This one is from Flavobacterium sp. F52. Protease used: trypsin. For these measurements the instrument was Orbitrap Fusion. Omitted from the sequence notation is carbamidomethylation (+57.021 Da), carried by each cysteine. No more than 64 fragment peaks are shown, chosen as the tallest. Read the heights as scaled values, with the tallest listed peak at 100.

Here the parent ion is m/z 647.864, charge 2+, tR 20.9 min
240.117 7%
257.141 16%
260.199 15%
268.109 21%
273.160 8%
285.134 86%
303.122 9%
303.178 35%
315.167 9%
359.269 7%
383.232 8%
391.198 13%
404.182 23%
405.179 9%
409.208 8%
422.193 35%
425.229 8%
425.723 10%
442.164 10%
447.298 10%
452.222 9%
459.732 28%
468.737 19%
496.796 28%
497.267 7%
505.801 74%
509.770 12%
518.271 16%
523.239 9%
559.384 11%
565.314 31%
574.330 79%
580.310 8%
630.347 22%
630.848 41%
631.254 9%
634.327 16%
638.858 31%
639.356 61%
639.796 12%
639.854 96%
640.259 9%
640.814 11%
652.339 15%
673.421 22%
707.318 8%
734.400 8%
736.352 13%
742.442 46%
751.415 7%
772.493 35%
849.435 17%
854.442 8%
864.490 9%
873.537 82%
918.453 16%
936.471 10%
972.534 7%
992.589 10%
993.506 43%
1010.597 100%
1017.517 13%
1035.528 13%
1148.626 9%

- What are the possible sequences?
  FHHTVNLSVLK
Probability: 99%

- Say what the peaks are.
  y9 (1010.60); b2 (285.13); y8 (873.54); y10++ (574.33); y9++ (505.80); prec-NH3++ (639.36); b3 (422.19); y7 (772.49); prec-H2O++ (638.86); y9-H2O++ (496.80); b8-H2O++ (459.73); b3-H2O (404.18); y6 (673.42); b8++ (468.74); b7 (849.44); b9++ (518.27); a2 (257.14); b8-H2O (918.45); y2 (260.20); b6 (736.35); b9 (1035.53); b9-H2O (1017.52); y5 (559.38); y9-H2O (992.59); b8 (936.47); int. TVN (315.17); b10 (1148.63); int. HTVN (452.22); b4 (523.24); y3 (359.27)

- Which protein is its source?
  Glutamate dehydrogenase (NU08_1692, A0A444W0T0, Flavobacterium anhuiense), residues 95 to 105; number of other genes with the same peptide: 1.